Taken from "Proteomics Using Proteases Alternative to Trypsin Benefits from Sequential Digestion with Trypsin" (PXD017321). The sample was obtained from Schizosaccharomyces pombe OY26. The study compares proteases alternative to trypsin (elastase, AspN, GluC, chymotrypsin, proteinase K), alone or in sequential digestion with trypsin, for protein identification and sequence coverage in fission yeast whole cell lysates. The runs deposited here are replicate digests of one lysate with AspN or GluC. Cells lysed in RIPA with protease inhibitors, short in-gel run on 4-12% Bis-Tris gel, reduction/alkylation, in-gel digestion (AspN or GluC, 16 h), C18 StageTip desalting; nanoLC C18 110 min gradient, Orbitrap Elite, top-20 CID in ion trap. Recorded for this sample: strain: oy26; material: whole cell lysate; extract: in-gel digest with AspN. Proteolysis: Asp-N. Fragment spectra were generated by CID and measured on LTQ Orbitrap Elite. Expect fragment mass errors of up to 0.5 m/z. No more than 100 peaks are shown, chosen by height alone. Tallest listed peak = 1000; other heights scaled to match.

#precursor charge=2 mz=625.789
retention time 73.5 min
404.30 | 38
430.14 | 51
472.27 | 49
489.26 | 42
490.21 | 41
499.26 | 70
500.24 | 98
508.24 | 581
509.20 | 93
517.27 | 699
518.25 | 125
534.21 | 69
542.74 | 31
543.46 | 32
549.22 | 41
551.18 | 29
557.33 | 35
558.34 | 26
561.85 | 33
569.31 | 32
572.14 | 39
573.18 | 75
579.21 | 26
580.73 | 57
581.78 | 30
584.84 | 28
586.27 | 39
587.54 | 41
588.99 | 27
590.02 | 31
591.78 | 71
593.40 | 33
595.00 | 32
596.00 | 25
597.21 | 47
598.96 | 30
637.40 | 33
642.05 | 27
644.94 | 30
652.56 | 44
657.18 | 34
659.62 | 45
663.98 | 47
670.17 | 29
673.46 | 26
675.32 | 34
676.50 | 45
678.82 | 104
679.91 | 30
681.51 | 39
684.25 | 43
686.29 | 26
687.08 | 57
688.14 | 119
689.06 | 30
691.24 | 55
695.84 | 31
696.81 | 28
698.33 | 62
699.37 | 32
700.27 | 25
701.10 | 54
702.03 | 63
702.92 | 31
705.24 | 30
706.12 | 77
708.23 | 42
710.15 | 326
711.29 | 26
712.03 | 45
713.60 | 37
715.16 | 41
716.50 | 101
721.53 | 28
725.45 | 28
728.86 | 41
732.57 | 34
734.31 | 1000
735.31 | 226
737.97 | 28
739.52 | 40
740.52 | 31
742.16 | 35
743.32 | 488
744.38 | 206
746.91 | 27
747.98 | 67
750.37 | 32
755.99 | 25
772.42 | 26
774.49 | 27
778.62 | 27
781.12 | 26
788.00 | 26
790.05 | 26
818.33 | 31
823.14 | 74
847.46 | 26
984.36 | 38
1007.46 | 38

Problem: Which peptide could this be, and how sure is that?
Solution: DKC[Carbamidomethyl]IPEPGSTF
Estimated probability: 0.99

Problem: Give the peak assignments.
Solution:
| m/z | ion |
|---|---|
| 499.26 | b4-18 |
| 500.24 | b4-17 |
| 508.24 | y5 |
| 509.20 | y5+i |
| 517.27 | b4 |
| 518.25 | b4+i |
| 734.31 | y7 |
| 735.31 | y7+i |
| 743.32 | b6 |
| 744.38 | b6+i |
| 847.46 | y8 |
| 984.36 | b9 |
| 1007.46 | y9 |

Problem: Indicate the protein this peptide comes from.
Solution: Mitochondrial import inner membrane translocase subunit tim13 (tim13, Q10481), residues 47 to 57.